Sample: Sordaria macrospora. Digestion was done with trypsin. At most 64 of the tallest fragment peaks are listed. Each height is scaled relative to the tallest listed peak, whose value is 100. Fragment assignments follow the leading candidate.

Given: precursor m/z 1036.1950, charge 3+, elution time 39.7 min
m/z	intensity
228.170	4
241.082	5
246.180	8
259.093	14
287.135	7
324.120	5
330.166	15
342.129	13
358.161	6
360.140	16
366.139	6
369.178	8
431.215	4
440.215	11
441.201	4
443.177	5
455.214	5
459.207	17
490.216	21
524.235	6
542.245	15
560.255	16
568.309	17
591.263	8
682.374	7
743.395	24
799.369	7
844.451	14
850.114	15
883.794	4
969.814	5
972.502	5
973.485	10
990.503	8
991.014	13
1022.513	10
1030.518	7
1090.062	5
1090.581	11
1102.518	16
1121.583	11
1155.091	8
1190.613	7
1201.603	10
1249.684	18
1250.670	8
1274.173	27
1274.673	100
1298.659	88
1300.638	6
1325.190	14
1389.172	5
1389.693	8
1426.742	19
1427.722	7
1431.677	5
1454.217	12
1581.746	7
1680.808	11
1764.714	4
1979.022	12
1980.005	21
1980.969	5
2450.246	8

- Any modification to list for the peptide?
  Negative.

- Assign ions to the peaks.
  y2 at 246.180 | y7 at 743.395 | y8 at 844.451 | y9 at 973.485 | y10 at 1102.518 | y11 at 1201.603 | y12 at 1298.659 | y13 at 1426.742 | y18 at 1980.005 | y18^2 at 990.503 | y20^2 at 1090.062 | y23 at 2450.246 | y24^2 at 1274.173 | b3 at 330.166 | b4 at 459.207 | b5 at 560.255 | b8 at 799.369 | b15 at 1581.746 | b16 at 1680.808 | y2-18 at 228.170 | b4-18 at 441.201 | b5-18 at 542.245 | a4 at 431.215 | parent-17^3 at 1030.518 | EE-18 internal at 241.082 | EE internal at 259.093 | EET-18 internal at 342.129 | VEE internal at 358.161 | EET internal at 360.140 | PAAE internal at 369.178 | PAAEA internal at 440.215 | PVEE internal at 455.214 | PAAEAK internal at 568.309 | PVEEVK internal at 682.374

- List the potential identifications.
  TVEETPAAEAKPVEEVKPVEETPAAEEVK
Match confidence: near certain
Not ruled out: none close

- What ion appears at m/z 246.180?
  The peak at m/z 246.180 is the ion y2, which here means the last 2 residues (VK), charge 1+.

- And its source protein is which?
  Uncharacterized protein (SMACR_03978, A0A8S9A0S3), residues 624 to 652.